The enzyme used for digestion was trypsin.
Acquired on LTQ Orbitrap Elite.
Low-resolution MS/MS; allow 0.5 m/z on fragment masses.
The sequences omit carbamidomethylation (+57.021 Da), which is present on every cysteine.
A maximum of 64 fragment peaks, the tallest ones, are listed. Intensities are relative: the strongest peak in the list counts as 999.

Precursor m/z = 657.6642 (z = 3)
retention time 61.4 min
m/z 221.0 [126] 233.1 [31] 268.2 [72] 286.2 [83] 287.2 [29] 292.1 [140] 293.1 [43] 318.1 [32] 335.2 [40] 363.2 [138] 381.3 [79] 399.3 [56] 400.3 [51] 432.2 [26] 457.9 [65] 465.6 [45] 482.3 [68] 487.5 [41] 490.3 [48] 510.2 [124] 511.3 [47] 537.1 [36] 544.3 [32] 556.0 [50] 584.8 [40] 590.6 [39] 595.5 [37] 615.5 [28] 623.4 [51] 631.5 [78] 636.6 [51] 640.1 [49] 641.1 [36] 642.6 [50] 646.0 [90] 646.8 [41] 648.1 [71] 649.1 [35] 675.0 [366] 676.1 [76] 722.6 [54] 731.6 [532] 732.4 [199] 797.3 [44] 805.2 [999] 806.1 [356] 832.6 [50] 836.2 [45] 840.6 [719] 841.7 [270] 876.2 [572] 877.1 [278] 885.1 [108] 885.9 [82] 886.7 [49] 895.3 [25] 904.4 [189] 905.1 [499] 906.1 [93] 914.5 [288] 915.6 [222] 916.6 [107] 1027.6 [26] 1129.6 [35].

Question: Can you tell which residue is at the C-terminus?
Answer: Lysine (K).

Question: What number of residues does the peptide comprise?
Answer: Residue count: 17.

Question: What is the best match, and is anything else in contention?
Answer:
* YGAAFISAVIDRYEHMK, 99%

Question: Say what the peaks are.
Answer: [(221.0, "b2"), (292.1, "b3"), (363.2, "b4"), (510.2, "b5"), (511.3, "b5 iso1"), (544.3, "y4"), (623.4, "b6"), (631.5, "y10++"), (675.0, "y11++"), (731.6, "y12++"), (805.2, "y13++"), (840.6, "y14++"), (876.2, "y15++")]